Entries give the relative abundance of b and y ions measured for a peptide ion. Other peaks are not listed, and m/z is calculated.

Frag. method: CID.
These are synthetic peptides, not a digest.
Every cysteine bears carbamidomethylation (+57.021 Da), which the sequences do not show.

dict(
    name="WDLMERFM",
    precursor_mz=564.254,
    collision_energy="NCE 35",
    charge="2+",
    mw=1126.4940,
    m_z=[297.127, 302.114, 415.198, 416.195, 453.228, 471.215, 489.729, 546.238, 582.270, 675.281, 713.311, 826.395, 831.382, 941.422, 978.450],
    h=[13, 55, 42, 10, 29, 6, 32, 100, 52, 6, 65, 87, 16, 10, 13],
    ann=["y2", "b2", "b3", "b6++", "y3", "y7++", "b7++", "b4", "y4", "b5", "y5", "y6", "b6", "y7", "b7"]
)

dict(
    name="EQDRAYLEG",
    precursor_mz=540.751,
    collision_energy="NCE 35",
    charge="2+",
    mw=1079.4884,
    m_z=[205.082, 258.108, 300.640, 318.166, 373.135, 382.172, 412.201, 438.714, 476.230, 481.229, 503.235, 529.237, 552.266, 600.274, 708.367, 763.337, 823.394, 876.421],
    h=[10, 1, 4, 12, 14, 2, 2, 7, 4, 8, 100, 14, 3, 6, 3, 13, 4, 31],
    ann=["y2", "b2", "b5++", "y3", "b3", "b6++", "y7++", "b7++", "y8++", "y4", "b8++", "b4", "y5", "b5", "y6", "b6", "y7", "b7"]
)

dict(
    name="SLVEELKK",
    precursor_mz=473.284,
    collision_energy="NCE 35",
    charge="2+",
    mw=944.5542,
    m_z=[147.113, 201.123, 275.208, 300.192, 373.226, 388.292, 400.232, 429.234, 429.768, 517.334, 558.277, 646.377, 671.361, 745.445, 799.456],
    h=[5, 38, 3, 7, 39, 9, 10, 4, 11, 12, 5, 48, 6, 100, 2],
    ann=["y1", "b2", "y2", "b3", "y6++", "y3", "b7++", "b4", "y7++", "y4", "b5", "y5", "b6", "y6", "b7"]
)

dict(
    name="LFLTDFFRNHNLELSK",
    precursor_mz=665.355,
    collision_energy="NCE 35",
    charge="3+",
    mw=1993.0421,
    m_z=[234.145, 261.160, 374.244, 555.804, 589.356, 590.318, 629.339, 646.333, 703.398, 760.386, 810.910, 824.418, 867.452, 880.960, 924.476, 940.986],
    h=[2, 7, 1, 1, 1, 1, 2, 2, 11, 11, 39, 4, 100, 2, 3, 17],
    ann=["y2", "b2", "b3", "y9++", "y5", "b5", "y10++", "b10++", "y6", "y12++", "y13++", "b13++", "y14++", "b14++", "b15++", "y15++"]
)

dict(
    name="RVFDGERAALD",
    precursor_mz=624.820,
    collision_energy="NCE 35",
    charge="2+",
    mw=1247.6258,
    m_z=[247.129, 256.177, 318.166, 352.672, 389.203, 403.245, 430.722, 466.241, 497.235, 501.759, 518.272, 545.304, 546.770, 558.301, 575.294, 674.347, 704.336, 731.368, 846.395, 860.437, 931.474, 993.464, 1002.512, 1092.532],
    h=[2, 2, 2, 2, 6, 4, 7, 6, 4, 26, 100, 21, 8, 85, 7, 2, 9, 96, 6, 2, 5, 6, 4, 6],
    ann=["y2", "b2", "y3", "b6++", "y4", "b3", "b7++", "b8++", "y9++", "b9++", "b4", "y5", "y10++", "b10++", "b5", "y6", "b6", "y7", "y8", "b7", "b8", "y9", "b9", "y10"]
)

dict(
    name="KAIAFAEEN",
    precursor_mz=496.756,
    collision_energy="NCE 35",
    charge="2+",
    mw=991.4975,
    m_z=[200.139, 262.103, 313.223, 366.208, 384.261, 391.146, 430.729, 462.183, 531.329, 602.366, 609.251, 680.289, 731.409, 793.373, 860.451],
    h=[3, 9, 19, 2, 24, 12, 11, 73, 100, 32, 21, 26, 32, 4, 56],
    ann=["b2", "y2", "b3", "b7++", "b4", "y3", "b8++", "y4", "b5", "b6", "y5", "y6", "b7", "y7", "b8"]
)

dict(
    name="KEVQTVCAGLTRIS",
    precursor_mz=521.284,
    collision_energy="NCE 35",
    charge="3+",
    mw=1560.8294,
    m_z=[219.134, 293.663, 295.187, 323.698, 343.198, 357.213, 359.216, 375.235, 423.213, 439.232, 458.731, 476.283, 485.272, 487.242, 488.766, 539.290, 543.784, 586.320, 589.367, 594.308, 603.319, 646.388, 652.853, 672.359, 685.388, 717.425, 728.901, 845.419, 877.456, 916.456, 973.477],
    h=[4, 2, 2, 1, 7, 2, 5, 14, 9, 26, 18, 28, 12, 11, 3, 3, 13, 8, 9, 15, 1, 19, 2, 67, 17, 12, 100, 4, 10, 3, 3],
    ann=["y2", "b5++", "y5++", "y6++", "b6++", "b3", "y7++", "y3", "b7++", "y8++", "b8++", "y4", "b4", "b9++", "y9++", "y10++", "b10++", "b5", "y5", "b11++", "y11++", "y6", "y12++", "b12++", "b6", "y7", "b13++", "b7", "y8", "b8", "b9"]
)

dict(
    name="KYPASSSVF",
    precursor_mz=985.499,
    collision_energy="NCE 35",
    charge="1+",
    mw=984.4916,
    m_z=[460.255, 526.251, 547.287, 634.320, 694.341, 721.352, 820.420, 857.404],
    h=[5, 2, 7, 6, 100, 12, 100, 42],
    ann=["b4", "y5", "b5", "b6", "y7", "b7", "b8", "y8"]
)

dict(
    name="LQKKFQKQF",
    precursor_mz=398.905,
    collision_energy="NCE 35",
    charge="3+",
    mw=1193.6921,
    m_z=[166.086, 242.150, 275.653, 294.145, 323.208, 349.187, 370.245, 387.237, 413.235, 422.240, 451.285, 477.282, 498.340, 515.314, 541.311, 550.298, 697.367, 825.462],
    h=[11, 13, 4, 2, 3, 3, 2, 89, 5, 2, 17, 100, 6, 14, 18, 2, 2, 2],
    ann=["y1", "b2", "y4++", "y2", "b5++", "y5++", "b3", "b6++", "y6++", "y3", "b7++", "y7++", "b4", "b8++", "y8++", "y4", "y5", "y6"]
)

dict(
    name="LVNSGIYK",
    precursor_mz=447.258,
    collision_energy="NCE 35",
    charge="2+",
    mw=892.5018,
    m_z=[213.160, 310.176, 327.203, 480.282, 567.314, 584.340, 681.357, 780.425],
    h=[22, 2, 2, 2, 7, 1, 100, 5],
    ann=["b2", "y2", "b3", "y4", "y5", "b6", "y6", "y7"]
)

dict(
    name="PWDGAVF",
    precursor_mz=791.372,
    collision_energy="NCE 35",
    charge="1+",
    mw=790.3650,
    m_z=[265.155, 284.139, 399.166, 456.188, 508.240, 527.225, 626.293],
    h=[2, 9, 64, 6, 2, 40, 100],
    ann=["y2", "b2", "b3", "b4", "y5", "b5", "b6"]
)

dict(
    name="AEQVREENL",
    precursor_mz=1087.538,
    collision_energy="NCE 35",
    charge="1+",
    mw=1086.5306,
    m_z=[329.146, 428.214, 584.315, 660.331, 713.358, 759.400, 842.400, 887.458, 956.443, 1016.501],
    h=[3, 6, 16, 8, 13, 6, 94, 100, 37, 2],
    ann=["b3", "b4", "b5", "y5", "b6", "y6", "b7", "y7", "b8", "y8"]
)

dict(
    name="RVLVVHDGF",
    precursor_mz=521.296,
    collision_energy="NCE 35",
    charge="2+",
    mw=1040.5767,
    m_z=[166.086, 223.108, 234.668, 238.100, 256.177, 284.202, 337.169, 338.135, 352.732, 369.261, 393.711, 410.245, 438.756, 443.245, 468.329, 475.194, 567.398, 574.262, 673.330, 704.457, 786.414, 819.484, 876.505, 885.483],
    h=[23, 14, 5, 3, 6, 1, 7, 36, 46, 7, 2, 69, 68, 13, 46, 43, 100, 16, 4, 73, 2, 5, 13, 3],
    ann=["y1", "y2", "b4++", "y4++", "b2", "b5++", "y6++", "y3", "b6++", "b3", "y7++", "b7++", "b8++", "y8++", "b4", "y4", "b5", "y5", "y6", "b6", "y7", "b7", "b8", "y8"]
)

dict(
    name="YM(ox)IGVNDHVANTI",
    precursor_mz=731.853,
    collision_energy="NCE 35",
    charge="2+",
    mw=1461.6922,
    m_z=[233.150, 311.106, 347.193, 418.230, 424.190, 481.212, 517.298, 523.242, 558.761, 576.804, 580.280, 615.782, 650.322, 654.357, 666.306, 694.323, 769.384, 809.350, 883.427, 946.409, 982.495, 1039.517, 1045.477, 1116.514, 1152.601, 1230.557],
    h=[9, 49, 5, 2, 27, 7, 6, 3, 4, 6, 23, 37, 6, 11, 94, 9, 12, 6, 61, 11, 15, 86, 33, 54, 100, 28],
    ann=["y2", "b2", "y3", "y4", "b3", "b4", "y5", "b9++", "b10++", "y11++", "b5", "b11++", "y12++", "y6", "b12++", "b6", "y7", "b7", "y8", "b8", "y9", "y10", "b9", "b10", "y11", "b11"]
)